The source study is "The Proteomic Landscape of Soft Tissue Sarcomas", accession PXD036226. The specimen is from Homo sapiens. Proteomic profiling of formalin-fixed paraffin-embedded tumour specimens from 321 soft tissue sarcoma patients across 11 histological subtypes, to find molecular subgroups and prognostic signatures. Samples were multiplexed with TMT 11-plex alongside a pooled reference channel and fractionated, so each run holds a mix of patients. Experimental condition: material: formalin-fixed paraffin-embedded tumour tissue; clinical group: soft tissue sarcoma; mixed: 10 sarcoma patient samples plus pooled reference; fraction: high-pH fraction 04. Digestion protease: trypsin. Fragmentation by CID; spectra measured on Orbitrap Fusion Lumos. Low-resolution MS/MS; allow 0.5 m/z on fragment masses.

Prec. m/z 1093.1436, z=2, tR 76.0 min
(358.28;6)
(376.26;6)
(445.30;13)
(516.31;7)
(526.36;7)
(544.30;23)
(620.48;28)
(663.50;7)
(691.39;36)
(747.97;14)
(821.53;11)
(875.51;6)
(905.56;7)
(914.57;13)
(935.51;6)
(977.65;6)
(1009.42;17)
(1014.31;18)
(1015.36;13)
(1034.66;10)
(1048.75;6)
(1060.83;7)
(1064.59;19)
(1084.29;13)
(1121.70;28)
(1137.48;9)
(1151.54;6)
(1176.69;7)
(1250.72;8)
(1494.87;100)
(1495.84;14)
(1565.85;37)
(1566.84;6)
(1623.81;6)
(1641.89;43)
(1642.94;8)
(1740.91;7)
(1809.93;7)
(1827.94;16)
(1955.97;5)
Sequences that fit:
* (+229.16)-QSVFPFESGK(+229.16)PFK(+229.16): secure, 99%
Formula: C96[13C]12H164N19[15N]3O25 | Precursor mass error: +8.0 ppm | Explained intensity: 82% | Protein match: Galectin-3 (LGALS3, P17931) | Location: 187-199 | Protein's organism: Homo sapiens | Neutral mass: 2184.273 Da
What each peak is: {"y9+": 1494.87, "y10+": 1641.89, "b10+": 1565.85, "b4+": 691.39, "y3+": 620.48, "y6+": 1121.70, "b3+": 544.30, "b7+": 1064.59, "y12+": 1827.94, "y9+ M+1": 1495.84, "y9++": 747.97, "y12++": 914.57, "b2+": 445.30, "precursor-H2O++": 1084.29, "y10++": 821.53, "y5+": 1034.66, "y7+": 1250.72, "y10+ M+1": 1642.94, "a4+": 663.50, "a3+": 516.31, "b3-H2O+": 526.36, "y11+": 1740.91, "b6+": 935.51, "y1+": 376.26, "b10+ M+1": 1566.84, "b8+": 1151.54, "y4+": 977.65, "y10-H2O+": 1623.81}